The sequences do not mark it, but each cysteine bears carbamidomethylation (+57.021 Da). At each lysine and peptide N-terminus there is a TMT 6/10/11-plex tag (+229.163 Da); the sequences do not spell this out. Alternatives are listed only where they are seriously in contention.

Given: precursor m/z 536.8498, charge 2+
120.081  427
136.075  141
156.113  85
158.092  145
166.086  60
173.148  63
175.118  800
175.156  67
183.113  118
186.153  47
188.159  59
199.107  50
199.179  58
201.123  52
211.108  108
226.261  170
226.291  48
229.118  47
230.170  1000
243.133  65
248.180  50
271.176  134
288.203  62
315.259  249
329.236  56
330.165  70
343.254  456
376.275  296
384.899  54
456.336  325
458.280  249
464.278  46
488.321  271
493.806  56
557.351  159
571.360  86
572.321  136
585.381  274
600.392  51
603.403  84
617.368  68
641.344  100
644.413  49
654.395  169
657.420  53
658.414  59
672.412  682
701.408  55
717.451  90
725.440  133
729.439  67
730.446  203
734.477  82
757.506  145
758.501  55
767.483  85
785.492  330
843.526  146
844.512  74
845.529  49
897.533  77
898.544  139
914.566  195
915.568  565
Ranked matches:
1. LIESLLR - 0.90
2. ILESILR - 0.05
The sequence fits with Ile and with Leu.
Elemental formula: C46[13C]4H90N11[15N]O13; Explained intensity: 55%; Neutral mass: 1071.685 Da; Order not fixed by the main ion series: none
Fragment assignments for the first candidate:
| m/z | ion |
|---|---|
| 158.092 | y1-NH3+ |
| 175.118 | y1+ |
| 183.113 | internal SL-H2O |
| 201.123 | internal SL |
| 230.170 | cleaved tag |
| 243.133 | internal IE |
| 271.176 | y2-NH3+ |
| 288.203 | y2+ |
| 315.259 | a1+ |
| 330.165 | internal IES |
| 343.254 | b1+ |
| 456.336 | b2+ |
| 488.321 | y4+ |
| 585.381 | b3+ |
| 617.368 | y5+ |
| 644.413 | a4+ |
| 654.395 | b4-H2O+ |
| 672.412 | b4+ |
| 730.446 | y6+ |
| 757.506 | a5+ |
| 767.483 | b5-H2O+ |
| 785.492 | b5+ |

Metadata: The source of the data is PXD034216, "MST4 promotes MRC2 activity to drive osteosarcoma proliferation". The biological material was derived from Homo sapiens. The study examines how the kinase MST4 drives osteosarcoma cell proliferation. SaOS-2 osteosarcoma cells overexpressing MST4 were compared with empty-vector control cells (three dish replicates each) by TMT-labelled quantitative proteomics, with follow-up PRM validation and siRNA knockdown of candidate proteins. Conditions of this sample: strain: SaOS-2; material: osteosarcoma cells; tmt mix: MST4 overexpression and empty vector control, three replicates each. Proteins were proteolysed with trypsin. Note that the data were acquired on Orbitrap Fusion with HCD fragmentation.